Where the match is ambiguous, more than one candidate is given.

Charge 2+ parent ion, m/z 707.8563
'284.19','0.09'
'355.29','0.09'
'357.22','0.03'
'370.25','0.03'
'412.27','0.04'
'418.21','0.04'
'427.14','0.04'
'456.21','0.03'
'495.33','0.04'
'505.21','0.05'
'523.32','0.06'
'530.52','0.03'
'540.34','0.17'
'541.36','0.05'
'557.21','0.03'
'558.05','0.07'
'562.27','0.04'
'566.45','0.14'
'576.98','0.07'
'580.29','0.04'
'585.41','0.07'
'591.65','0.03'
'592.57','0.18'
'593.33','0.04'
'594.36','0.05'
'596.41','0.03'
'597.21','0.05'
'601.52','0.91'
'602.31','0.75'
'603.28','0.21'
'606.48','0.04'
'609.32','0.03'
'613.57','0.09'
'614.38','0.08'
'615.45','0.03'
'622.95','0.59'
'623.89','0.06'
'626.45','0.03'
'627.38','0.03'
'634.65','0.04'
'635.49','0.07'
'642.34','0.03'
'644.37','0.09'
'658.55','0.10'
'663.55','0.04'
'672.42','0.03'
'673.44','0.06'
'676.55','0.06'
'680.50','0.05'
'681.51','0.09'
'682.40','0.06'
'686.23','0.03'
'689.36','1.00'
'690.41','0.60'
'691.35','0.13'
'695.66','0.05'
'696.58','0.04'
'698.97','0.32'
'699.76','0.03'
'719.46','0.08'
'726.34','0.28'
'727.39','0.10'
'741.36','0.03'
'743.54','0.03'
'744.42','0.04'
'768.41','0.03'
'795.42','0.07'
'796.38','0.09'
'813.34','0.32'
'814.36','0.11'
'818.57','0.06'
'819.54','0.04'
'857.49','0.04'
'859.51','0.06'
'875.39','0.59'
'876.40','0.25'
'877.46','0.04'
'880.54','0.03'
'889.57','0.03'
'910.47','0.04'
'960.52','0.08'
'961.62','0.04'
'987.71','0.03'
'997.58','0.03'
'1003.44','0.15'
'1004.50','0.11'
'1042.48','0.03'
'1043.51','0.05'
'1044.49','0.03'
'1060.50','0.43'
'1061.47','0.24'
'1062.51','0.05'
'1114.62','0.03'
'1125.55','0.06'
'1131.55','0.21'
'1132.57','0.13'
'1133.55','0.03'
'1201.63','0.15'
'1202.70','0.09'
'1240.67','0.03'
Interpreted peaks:
y4	418.21
y5	505.21
y6	602.31
y7	689.36
y8	875.39
y9	1003.44
y10	1060.50
y11	1131.55
y11++	566.45
y12++	622.95
b3	284.19
b4	355.29
b5	412.27
b6	540.34
b7	726.34
b8	813.34
b9	910.47
b10	997.58
b12	1125.55
b13	1240.67
y8-H2O	857.49
y10-H2O	1042.48
y10-NH3	1043.51
b6-NH3	523.32
b8-H2O	795.42
b8-NH3	796.38
prec-H2O++	698.97
b6 isotope	541.36
y6 isotope	603.28
b7 isotope	727.39
b8 isotope	814.36
y8 isotope	876.40
y9 isotope	1004.50
y10-NH3 isotope	1044.49
y10 isotope	1061.47
y11 isotope	1132.57
Putative peptide: AVIAGQWSPSGADR
Confidence: 0.99
Lower-ranked matches: none found
PTMs: none; Bonds covered: 11 of 13; Cleavage: one end was not made by the enzyme

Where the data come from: The peptides come from proteins digested with trypsin. The spectra come from LTQ Orbitrap Velos, and fragmentation was by CID. The fragment scans are low resolution (about ±0.5 m/z).